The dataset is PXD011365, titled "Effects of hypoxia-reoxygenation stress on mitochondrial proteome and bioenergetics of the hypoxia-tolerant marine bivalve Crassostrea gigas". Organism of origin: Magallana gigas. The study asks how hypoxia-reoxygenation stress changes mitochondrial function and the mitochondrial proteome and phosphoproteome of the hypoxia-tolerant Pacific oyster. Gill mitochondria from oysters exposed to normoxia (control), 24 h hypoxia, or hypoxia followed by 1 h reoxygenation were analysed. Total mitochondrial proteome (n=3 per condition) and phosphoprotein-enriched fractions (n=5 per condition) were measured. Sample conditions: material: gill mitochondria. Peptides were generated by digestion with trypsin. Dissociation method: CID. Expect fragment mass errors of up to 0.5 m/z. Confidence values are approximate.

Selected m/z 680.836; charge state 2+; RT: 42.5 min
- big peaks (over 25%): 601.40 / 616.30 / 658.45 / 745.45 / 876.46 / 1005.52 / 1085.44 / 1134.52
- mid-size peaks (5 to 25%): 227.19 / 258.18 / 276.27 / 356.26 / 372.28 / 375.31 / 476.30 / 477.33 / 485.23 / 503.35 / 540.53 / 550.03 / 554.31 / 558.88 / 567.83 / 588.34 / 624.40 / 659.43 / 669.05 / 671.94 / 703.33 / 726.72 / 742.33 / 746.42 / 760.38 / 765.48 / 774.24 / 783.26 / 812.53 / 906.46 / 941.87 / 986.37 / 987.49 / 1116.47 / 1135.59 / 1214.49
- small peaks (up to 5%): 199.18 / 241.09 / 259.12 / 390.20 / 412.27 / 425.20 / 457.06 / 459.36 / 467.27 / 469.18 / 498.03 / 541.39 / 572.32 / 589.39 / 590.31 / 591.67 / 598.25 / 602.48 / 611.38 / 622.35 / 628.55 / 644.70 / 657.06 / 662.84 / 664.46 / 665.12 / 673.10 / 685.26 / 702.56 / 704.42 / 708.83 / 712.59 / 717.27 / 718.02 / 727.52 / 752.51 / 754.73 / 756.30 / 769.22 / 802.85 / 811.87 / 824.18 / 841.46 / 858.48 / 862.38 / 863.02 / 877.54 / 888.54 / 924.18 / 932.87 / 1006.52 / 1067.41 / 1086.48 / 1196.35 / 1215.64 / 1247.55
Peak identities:
y2 276.27
y3 375.31
y5 601.40
y6 658.45
y7 745.45
y8 876.46
y9 1005.52
y10 1134.52
y10^2+ 567.83
y11 1247.55
b2 227.19
b3 356.26
b4 485.23
b5 616.30
b6 703.33
b7 760.38
b9 986.37
b10 1085.44
b11 1214.49
y2-H2O 258.18
y8-H2O 858.48
y10-H2O 1116.47
y10-H2O^2+ 558.88
b4-H2O 467.27
b5-H2O 598.25
b6-H2O 685.26
b7-H2O 742.33
a2 199.18
a5 588.34
parent-H2O^2+ 671.94
y5 isotope 602.48
y6 isotope 659.43
b6 isotope 704.42
y7 isotope 746.42
y8 isotope 877.54
y9 isotope 1006.52
b10 isotope 1086.48
y10 isotope 1135.59
b11 isotope 1215.64
Proposed peptides:
1. ILEEMSGPEVEK (0.99)
Modified residues: none
Formula: C58H97N13O22S
Calculated mass: 1359.6592 Da
Explained intensity: 72%
Bonds covered: 10 of 11
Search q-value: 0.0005
Order not fixed by the main ion series: P8-E9